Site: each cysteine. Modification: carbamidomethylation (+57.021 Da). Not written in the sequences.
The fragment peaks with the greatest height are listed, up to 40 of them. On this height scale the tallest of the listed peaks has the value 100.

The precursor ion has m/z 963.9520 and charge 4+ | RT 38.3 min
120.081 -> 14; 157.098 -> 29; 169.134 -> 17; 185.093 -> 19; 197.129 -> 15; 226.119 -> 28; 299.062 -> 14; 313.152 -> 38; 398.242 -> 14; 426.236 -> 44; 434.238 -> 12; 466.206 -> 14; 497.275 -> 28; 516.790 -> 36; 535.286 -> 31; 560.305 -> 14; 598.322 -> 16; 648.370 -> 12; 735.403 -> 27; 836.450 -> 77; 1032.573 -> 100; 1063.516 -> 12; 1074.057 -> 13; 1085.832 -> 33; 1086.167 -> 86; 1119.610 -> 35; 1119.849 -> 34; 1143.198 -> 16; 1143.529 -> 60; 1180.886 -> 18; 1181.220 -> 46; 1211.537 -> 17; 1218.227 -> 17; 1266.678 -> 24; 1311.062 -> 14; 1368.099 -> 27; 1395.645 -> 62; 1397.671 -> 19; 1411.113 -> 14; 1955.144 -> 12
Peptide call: SPQLATPGSSHPGEEECRN[Deamidated]GYSLMFSPVTSLTTASR (medium, 75%)
Measured neutral mass: 3851.779 Da
Assigned peaks:
m/z 120.081: F immonium
m/z 157.098: a2
m/z 169.134: internal PV-CO
m/z 185.093: b2
m/z 197.129: internal PV
m/z 226.119: internal PQ
m/z 313.152: b3
m/z 398.242: a4
m/z 426.236: b4
m/z 434.238: y4
m/z 466.206: internal PGSSH
m/z 497.275: b5
m/z 516.790: y10++
m/z 535.286: y5
m/z 560.305: y11++
m/z 598.322: b6
m/z 648.370: y6
m/z 735.403: y7
m/z 836.450: y8
m/z 1032.573: y10
m/z 1063.516: b11
m/z 1085.832: y30+++
m/z 1086.167: y30+++ isotope
m/z 1119.610: y11
m/z 1143.198: y32+++
m/z 1143.529: y32+++ isotope
m/z 1180.886: y33+++
m/z 1181.220: y33+++ isotope
m/z 1266.678: y12
m/z 1395.645: y25++
m/z 1411.113: b26++

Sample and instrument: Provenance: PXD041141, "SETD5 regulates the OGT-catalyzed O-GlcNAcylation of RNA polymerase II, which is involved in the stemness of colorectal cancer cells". Sampled organism(s): Homo sapiens. The sample: strain: HEK293T; material: cells, anti-FLAG immunoprecipitate (SETD5 gel band); genotype: Flag-SETD5 and OGT overexpression; treatment: Thiamet-G (OGA inhibitor); extract: anti-FLAG immunoprecipitation, in-gel tryptic digest. Proteolysis was carried out with trypsin. Spectra were acquired by HCD fragmentation; the instrument was Orbitrap Fusion Lumos.